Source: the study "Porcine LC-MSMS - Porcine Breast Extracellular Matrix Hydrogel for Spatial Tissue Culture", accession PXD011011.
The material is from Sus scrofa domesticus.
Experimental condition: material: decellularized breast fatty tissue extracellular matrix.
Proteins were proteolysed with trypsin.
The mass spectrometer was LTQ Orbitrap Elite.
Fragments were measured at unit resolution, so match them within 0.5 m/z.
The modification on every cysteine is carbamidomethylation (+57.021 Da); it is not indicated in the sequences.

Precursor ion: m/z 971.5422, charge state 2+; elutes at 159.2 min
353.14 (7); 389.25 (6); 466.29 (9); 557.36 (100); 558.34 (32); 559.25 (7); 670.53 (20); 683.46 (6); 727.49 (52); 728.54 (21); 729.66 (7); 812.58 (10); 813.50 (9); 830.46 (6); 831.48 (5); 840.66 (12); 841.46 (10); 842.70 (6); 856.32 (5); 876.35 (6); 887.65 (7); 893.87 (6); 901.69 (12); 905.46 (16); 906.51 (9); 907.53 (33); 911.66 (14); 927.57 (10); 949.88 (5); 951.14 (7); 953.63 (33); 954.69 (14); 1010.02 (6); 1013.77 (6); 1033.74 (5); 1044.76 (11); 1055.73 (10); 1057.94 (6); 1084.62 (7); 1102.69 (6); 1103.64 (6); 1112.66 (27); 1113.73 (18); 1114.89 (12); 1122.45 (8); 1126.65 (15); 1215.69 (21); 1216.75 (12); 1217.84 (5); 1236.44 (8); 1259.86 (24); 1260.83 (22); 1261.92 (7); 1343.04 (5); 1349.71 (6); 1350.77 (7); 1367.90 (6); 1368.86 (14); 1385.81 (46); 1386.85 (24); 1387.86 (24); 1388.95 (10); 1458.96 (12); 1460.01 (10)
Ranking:
1) EQLLAQFGSGALGLPALTR (0.99)
Modifications: none
Chemical formula: C87H144N24O26
Monoisotopic mass: 1941.0684 Da
Precursor error: +0.8 ppm
Bonds covered: 11 of 18
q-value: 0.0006
Identified fragments: 353.14 [b3-H2O]; 389.25 [y3]; 466.29 [b4-H2O]; 557.36 [y5]; 558.34 [y5 13C]; 670.53 [y6]; 683.46 [b6]; 727.49 [y7]; 728.54 [y7 13C]; 812.58 [b7-H2O]; 830.46 [b7]; 840.66 [y8]; 887.65 [b8]; 911.66 [y9]; 1055.73 [y11]; 1084.62 [b11-H2O]; 1102.69 [b11]; 1112.66 [y12]; 1113.73 [y12 13C]; 1215.69 [b12]; 1216.75 [b12 13C]; 1259.86 [y13]; 1260.83 [y13 13C]; 1367.90 [b14-H2O]; 1368.86 [b14-NH3]; 1385.81 [b14]; 1386.85 [b14 13C]; 1387.86 [y14]; 1388.95 [y14 13C]; 1458.96 [y15]; 1460.01 [y15 13C]